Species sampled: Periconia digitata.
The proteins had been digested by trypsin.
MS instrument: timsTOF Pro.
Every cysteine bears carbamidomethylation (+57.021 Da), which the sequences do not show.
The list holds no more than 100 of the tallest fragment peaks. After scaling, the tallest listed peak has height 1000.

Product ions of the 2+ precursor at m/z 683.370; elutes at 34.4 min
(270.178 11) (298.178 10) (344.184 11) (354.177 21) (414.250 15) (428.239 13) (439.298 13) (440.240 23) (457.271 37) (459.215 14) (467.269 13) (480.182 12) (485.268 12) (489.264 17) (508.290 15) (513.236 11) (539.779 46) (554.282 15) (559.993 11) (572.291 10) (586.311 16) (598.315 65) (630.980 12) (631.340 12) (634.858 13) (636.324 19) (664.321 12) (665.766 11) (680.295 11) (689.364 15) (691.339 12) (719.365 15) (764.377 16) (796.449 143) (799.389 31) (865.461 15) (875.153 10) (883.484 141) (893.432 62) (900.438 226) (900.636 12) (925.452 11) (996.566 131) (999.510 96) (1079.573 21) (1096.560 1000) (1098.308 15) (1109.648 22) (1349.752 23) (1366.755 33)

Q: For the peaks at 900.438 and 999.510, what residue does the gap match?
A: Observed difference: 99.072. Matching residue: valine (V). Residue mass: 99.068.

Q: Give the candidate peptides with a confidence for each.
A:
1. GLVPVTYFEGVGK, firm

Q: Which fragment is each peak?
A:
| m/z | ion |
|---|---|
| 270.178 | b3 |
| 489.264 | y5 |
| 539.779 | y10-H2O^2 |
| 598.315 | y11^2 |
| 636.324 | y6 |
| 799.389 | y7 |
| 900.438 | y8 |
| 999.510 | y9 |
| 1096.560 | y10 |

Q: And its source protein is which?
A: Uncharacterized protein (PDIGIT_LOCUS10346, A0A9W4XX79), residues 83 to 95.

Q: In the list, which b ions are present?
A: b3.

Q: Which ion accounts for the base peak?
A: The m/z 1096.560 peak is y10, meaning the last 10 residues (PVTYFEGVGK), charge 1+.